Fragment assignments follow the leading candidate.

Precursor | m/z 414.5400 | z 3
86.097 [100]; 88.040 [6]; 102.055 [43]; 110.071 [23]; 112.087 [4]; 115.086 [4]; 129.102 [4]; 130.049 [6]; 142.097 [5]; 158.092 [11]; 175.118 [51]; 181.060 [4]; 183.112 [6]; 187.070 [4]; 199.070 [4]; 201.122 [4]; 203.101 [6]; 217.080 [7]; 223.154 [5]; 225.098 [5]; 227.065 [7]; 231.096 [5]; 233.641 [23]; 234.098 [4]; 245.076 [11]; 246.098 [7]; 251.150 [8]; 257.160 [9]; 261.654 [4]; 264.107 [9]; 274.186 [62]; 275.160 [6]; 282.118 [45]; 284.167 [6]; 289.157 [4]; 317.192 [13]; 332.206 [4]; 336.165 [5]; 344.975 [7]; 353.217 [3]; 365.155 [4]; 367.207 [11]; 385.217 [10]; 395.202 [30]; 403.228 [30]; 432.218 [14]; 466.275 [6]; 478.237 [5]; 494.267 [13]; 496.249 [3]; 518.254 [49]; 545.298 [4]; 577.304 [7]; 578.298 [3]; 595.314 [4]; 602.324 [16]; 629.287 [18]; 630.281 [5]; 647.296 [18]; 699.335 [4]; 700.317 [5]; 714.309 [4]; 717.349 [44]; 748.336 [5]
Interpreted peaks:
86.10,immonium L/I
88.04,immonium D
102.06,immonium E
110.07,immonium H
112.09,immonium R-17
158.09,y(1)-17
175.12,y(1)
183.11,int(VT-18)
201.12,int(VT)
203.10,int(TE-28)
217.08,int(ED-28)
223.15,int(HL-28)
225.10,int(SH)
227.07,int(ED-18)
231.10,int(TE)
245.08,int(ED)
251.15,int(HL)
257.16,y(2)-17
264.11,b(3)-18
274.19,y(2)
282.12,b(3)
289.16,b(6)-18^2
367.21,a(4)
385.22,y(3)-18
395.20,b(4)
403.23,y(3)
466.28,a(5)
494.27,b(5)
518.25,y(4)
577.30,b(6)-18
595.31,b(6)
629.29,y(5)-18
647.30,y(5)
Assignment: GSHLVTEDEVR (confidence 99%)
Modifications: none
Theoretical neutral mass: 1240.6048 Da
Error: -5.3 ppm
Source protein: Chaperone protein DnaK (dnaK, A0A0K2GIK4)
Order not shown by the fragments: G1-H3

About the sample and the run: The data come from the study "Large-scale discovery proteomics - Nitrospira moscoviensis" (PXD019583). Organism: Nitrospira moscoviensis. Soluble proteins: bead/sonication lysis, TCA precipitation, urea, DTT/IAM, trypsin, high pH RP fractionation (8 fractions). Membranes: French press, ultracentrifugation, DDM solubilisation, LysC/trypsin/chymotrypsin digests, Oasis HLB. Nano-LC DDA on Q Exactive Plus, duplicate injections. The sample: run type: fraction series; strain: M-1; genome: NZ_CP011801.1; material: cells; medium: NOB mineral salts medium with nitrite; setting: membrane bioreactor, steady state; extract: soluble protein fraction, high pH reversed-phase fractionated; fraction: high pH fraction 1. Digestion protease: trypsin.